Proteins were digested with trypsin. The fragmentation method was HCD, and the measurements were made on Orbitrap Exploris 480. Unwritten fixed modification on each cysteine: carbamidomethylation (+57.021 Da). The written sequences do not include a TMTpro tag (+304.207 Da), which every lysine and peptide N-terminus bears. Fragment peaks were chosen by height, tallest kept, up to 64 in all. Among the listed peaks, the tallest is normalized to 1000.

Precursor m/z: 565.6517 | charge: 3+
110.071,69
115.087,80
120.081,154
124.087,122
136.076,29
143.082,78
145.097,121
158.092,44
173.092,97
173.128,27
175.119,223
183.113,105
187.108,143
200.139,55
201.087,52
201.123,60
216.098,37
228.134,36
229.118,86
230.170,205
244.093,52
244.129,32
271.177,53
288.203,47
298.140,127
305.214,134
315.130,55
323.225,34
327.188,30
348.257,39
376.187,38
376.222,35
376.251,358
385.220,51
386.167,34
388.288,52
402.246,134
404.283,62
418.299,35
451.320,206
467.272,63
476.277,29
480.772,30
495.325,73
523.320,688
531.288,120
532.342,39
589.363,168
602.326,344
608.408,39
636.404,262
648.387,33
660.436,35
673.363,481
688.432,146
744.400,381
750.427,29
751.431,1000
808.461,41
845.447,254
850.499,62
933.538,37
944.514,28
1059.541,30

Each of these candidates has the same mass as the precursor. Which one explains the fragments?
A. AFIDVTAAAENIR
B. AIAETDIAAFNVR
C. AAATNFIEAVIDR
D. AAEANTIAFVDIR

A, i.e. AFIDVTAAAENIR. Matches (b and y ions) = 15 for A, 2 for B, 2 for C and 3 for D.

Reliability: 99%
Matched peaks:
m/z 115.087: int(AA-CO)
m/z 120.081: immonium F
m/z 143.082: int(AA)
m/z 145.097: int(TA-CO)
m/z 158.092: y1-NH3
m/z 173.092: int(TA)
m/z 173.128: int(VT-CO)
m/z 175.119: y1
m/z 183.113: int(VT-H2O)
m/z 200.139: int(NI-CO)
m/z 201.087: int(AE)
m/z 201.123: int(VT)
m/z 216.098: int(EN-CO)
m/z 228.134: int(NI)
m/z 229.118: int(ID)
m/z 244.093: int(EN)
m/z 244.129: int(TAA)
m/z 271.177: y2-NH3
m/z 288.203: y2
m/z 305.214: intact tag
m/z 315.130: int(AEN)
m/z 348.257: a1
m/z 376.187: int(FID)
m/z 376.251: b1
m/z 385.220: y3-NH3
m/z 386.167: int(AAEN)
m/z 402.246: y3
m/z 495.325: a2
m/z 523.320: b2
m/z 531.288: y4
m/z 602.326: y5
m/z 608.408: a3
m/z 636.404: b3
m/z 673.363: y6
m/z 744.400: y7
m/z 751.431: b4
m/z 845.447: y8
m/z 850.499: b5
m/z 933.538: b6-H2O
m/z 944.514: y9
m/z 1059.541: y10